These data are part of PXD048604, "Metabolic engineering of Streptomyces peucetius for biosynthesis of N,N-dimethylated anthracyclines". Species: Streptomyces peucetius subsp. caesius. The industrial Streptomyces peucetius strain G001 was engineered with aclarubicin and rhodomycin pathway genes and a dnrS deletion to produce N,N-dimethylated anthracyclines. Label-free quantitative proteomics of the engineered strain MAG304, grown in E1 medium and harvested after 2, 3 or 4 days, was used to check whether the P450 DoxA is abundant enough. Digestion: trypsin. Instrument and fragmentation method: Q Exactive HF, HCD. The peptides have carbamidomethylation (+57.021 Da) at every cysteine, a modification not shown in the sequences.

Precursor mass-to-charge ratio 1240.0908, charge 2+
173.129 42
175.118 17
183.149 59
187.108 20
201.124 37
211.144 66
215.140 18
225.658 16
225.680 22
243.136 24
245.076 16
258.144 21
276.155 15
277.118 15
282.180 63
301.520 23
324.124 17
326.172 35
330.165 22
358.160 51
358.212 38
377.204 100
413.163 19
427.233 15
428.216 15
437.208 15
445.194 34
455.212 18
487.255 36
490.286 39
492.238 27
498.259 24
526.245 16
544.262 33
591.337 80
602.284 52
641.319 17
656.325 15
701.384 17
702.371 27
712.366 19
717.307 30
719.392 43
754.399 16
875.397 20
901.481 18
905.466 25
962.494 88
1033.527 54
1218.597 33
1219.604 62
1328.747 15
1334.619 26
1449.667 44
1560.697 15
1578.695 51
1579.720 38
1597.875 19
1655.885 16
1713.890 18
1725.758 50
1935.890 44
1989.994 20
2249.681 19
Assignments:
y3: 377.20
y8: 962.49
y5: 591.34
internal-PL: 211.14
b3-H2O: 282.18
y10: 1219.60
internal-PL-CO: 183.15
y9: 1033.53
internal-PLFED: 602.28
y13: 1578.70
internal-IED: 358.16
y14: 1725.76
y12: 1449.67
y16: 1935.89
y6: 719.39
internal-SI-CO: 173.13
y4: 490.29
internal-PLF: 358.21
internal-SI: 201.12
internal-PLFE: 487.26
internal-DPL: 326.17
internal-SIED: 445.19
b5: 544.26
internal-PLFEDD: 717.31
y6-NH3: 702.37
y11: 1334.62
y7: 905.47
internal-IE: 243.14
internal-SIE: 330.17
y2-H2O: 258.14
b2: 187.11
internal-TI: 215.14
internal-IEDP: 455.21
b8: 901.48
b6: 641.32
y6-H2O: 701.38
b5-H2O: 526.25
b7: 754.40
internal-ED: 245.08
y2: 276.16
y13-H2O: 1560.70
internal-FE: 277.12
Suggested sequence: VSIEDPLFEDDWAGWQTITEK (high)
Modified residues: none
Elemental formula: C113H163N25O38
Calculated mass: 2478.1591 Da
Matched intensity: 78%
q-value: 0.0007
Measured neutral mass: 2478.167 Da
Order not fixed by the main ion series: V1-S2, I3-D5, E20-K21